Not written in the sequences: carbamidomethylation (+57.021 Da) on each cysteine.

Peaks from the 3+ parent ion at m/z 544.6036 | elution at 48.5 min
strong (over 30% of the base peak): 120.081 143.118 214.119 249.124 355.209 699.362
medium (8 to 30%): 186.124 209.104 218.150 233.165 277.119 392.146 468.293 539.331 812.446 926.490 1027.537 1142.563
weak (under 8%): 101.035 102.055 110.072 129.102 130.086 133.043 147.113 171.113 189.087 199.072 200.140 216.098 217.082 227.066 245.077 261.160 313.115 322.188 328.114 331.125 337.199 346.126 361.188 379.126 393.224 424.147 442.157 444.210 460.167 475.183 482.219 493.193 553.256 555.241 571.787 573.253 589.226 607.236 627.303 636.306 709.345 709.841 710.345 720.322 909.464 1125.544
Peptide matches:
- (carb)-GLFEDTNLCAIHAK, probability 99%
Modified residues: carbamylation on the N-terminus; Theoretical neutral mass: 1630.7773 Da; Matched intensity: 89%; Stretches of unproven order: none
Marked peaks:
m/z 101.04: b1+
m/z 102.06: immonium E
m/z 110.07: immonium H
m/z 120.08: immonium F
m/z 129.10: y1-H2O+
m/z 130.09: y1-NH3+
m/z 133.04: immonium C(cam)
m/z 147.11: y1+
m/z 186.12: a2+
m/z 189.09: internal DT-CO
m/z 199.07: internal DT-H2O
m/z 200.14: y2-H2O+
m/z 209.10: internal HA
m/z 214.12: b2+
m/z 216.10: internal TN
m/z 217.08: internal DT
m/z 218.15: y2+
m/z 227.07: internal ED-H2O
m/z 233.17: internal LF-CO
m/z 245.08: internal ED
m/z 249.12: internal FE-CO
m/z 261.16: internal LF
m/z 277.12: internal FE
m/z 313.12: internal DTN-H2O
m/z 322.19: internal AIH
m/z 328.11: internal EDT-H2O
m/z 331.13: internal DTN
m/z 337.20: y3-H2O+
m/z 346.13: internal EDT
m/z 355.21: y3+
m/z 361.19: b3+
m/z 392.15: internal FED
m/z 393.22: internal AIHA
m/z 444.21: internal DTNL
m/z 460.17: internal EDTN
m/z 468.29: y4+
m/z 482.22: internal CAIH
m/z 493.19: internal FEDT
m/z 539.33: y5+
m/z 571.79: y10++
m/z 627.30: y11-H2O++
m/z 636.31: y11++
m/z 699.36: y6+
m/z 709.84: y12++
m/z 710.35: y12++ M+1
m/z 812.45: y7+
m/z 909.46: y8-NH3+
m/z 926.49: y8+
m/z 1027.54: y9+
m/z 1125.54: y10-NH3+
m/z 1142.56: y10+

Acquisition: The analysed material came from Homo sapiens. Fragmentation mode: HCD.